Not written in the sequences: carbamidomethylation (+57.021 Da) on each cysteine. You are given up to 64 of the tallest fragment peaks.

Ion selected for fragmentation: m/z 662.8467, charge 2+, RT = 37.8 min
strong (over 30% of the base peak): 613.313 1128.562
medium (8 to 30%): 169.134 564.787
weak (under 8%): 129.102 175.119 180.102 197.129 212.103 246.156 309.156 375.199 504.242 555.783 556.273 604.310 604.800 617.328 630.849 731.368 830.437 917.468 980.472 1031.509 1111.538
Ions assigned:
175.119 y1
246.156 y2
375.199 y3
504.242 y4
617.328 y5
731.368 y6
830.437 y7
917.468 y8
1031.509 y9
1128.562 y10
564.787 y10^2
613.313 y11^2
197.129 b2
1111.538 y10-17
555.783 y10-18^2
556.273 y10-17^2
604.310 y11-18^2
604.800 y11-17^2
169.134 a2
212.103 internal PN
309.156 internal PPN
Candidate peptides:
* VPPNSVNLEEAR [0.99]
Explained intensity: 97%
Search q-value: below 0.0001
Protein: NADH dehydrogenase [ubiquinone] 1 alpha subcomplex subunit 6 (KIW84_044824, A0A9D4XIP4)
Protein positions: 10-21
Precursor neutral mass: 1323.679 Da
Order taken from the database: none

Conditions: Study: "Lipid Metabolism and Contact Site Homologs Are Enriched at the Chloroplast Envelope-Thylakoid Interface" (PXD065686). The specimen is from Lathyrus oleraceus. Conditions of this sample: material: chloroplast membrane fraction; extract: sucrose gradient membrane fraction, in-gel tryptic digest. Enzyme used for proteolysis: trypsin. Data were collected on Orbitrap Eclipse.